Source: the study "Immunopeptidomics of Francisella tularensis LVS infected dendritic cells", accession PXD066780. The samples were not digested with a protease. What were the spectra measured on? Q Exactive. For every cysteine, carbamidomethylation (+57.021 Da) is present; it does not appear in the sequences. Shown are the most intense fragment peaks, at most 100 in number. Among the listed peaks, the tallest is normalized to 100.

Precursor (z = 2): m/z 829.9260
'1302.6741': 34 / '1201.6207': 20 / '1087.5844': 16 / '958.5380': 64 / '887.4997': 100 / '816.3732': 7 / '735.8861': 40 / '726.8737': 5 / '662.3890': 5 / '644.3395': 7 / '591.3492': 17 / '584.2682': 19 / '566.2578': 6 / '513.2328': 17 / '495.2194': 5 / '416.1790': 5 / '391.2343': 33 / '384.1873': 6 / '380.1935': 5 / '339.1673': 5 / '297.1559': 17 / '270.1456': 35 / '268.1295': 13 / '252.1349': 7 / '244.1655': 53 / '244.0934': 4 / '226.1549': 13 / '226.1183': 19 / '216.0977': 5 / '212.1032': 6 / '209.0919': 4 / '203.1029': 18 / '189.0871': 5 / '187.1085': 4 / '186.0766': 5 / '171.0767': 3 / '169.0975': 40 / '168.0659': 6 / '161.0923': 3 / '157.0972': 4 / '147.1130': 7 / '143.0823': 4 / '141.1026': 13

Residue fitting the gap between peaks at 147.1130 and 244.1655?
Difference 97.0525, in line with proline (P) (residue mass 97.0528).

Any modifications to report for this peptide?
No, none.

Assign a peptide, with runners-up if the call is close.
STPATNEAPQATVFPK (99%)

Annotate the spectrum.
141.1026 -> internal PA-CO, 147.1130 -> y1, 161.0923 -> a2, 169.0975 -> internal PA, 171.0767 -> b2-H2O, 189.0871 -> b2, 216.0977 -> internal TN, 226.1183 -> internal PQ, 226.1549 -> y2-H2O, 244.0934 -> internal NE, 244.1655 -> y2, 252.1349 -> internal TPA-H2O, 268.1295 -> b3-H2O, 270.1456 -> internal TPA, 297.1559 -> internal APQ, 339.1673 -> b4-H2O, 384.1873 -> internal PATN, 391.2343 -> y3, 416.1790 -> internal ATNE, 513.2328 -> internal PATNE, 584.2682 -> internal PATNEA, 591.3492 -> y5, 644.3395 -> internal PQATVF, 662.3890 -> y6, 726.8737 -> y14-H2O++, 735.8861 -> y14++, 887.4997 -> y8, 958.5380 -> y9, 1087.5844 -> y10, 1201.6207 -> y11, 1302.6741 -> y12

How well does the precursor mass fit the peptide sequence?
Calculated m/z: 829.9229; error: +3.8 ppm.

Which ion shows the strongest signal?
The peak at m/z 887.4997 comes from y8, that is, the last 8 residues (PQATVFPK), charge 1+.

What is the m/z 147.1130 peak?
Ion y1 is the peak at m/z 147.1130: the last residue (K), charge 1+.

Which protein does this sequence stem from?
H-2 class II histocompatibility antigen, A-B alpha chain (H2-Aa, P14434, Mus musculus), residues 106 to 121.